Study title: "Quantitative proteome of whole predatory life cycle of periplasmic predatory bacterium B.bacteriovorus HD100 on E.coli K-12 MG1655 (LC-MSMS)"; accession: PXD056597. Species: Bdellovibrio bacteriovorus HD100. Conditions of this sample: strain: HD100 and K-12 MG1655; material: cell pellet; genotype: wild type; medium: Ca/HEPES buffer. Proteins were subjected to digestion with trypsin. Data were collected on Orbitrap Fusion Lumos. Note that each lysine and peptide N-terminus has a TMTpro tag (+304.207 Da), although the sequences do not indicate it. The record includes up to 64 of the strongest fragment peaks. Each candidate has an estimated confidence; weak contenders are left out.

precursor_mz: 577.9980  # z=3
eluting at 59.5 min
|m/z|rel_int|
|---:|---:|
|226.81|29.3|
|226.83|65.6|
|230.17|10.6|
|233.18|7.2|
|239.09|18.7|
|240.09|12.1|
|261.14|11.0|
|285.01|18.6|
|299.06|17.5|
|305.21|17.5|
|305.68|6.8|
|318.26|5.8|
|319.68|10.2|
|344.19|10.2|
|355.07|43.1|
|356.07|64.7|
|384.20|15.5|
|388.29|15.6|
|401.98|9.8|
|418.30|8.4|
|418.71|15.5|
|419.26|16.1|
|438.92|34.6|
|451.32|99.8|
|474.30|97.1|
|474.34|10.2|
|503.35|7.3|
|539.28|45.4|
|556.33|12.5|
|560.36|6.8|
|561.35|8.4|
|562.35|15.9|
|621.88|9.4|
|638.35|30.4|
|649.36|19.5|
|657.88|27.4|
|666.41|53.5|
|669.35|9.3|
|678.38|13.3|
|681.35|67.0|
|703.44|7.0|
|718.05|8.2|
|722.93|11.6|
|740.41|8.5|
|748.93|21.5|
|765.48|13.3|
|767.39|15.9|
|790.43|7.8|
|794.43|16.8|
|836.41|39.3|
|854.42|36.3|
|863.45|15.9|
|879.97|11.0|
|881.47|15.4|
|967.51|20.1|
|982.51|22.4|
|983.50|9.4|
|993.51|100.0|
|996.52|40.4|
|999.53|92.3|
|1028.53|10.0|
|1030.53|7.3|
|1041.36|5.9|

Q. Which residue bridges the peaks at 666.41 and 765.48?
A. For a gap of 99.07, the match is valine (V), with residue mass 99.07.

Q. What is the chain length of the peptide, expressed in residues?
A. It contains 10 residues.

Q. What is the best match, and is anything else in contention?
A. SM(+15.99)VESLVSQK, probability 99%

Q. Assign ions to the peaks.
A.
305.21: tag ion
451.32: y1+
539.28: b2+
562.35: y2-NH3+
638.35: b3+
666.41: y3+
765.48: y4+
767.39: b4+
790.43: b5-CH4SO+
836.41: b5-H2O+
854.42: b5+
967.51: b6+
Likely co-fragmented peptide: NFDLSVR [z=2] - y4+ 474.30, b3+ 681.35, b4+ 794.43, b5+ 881.47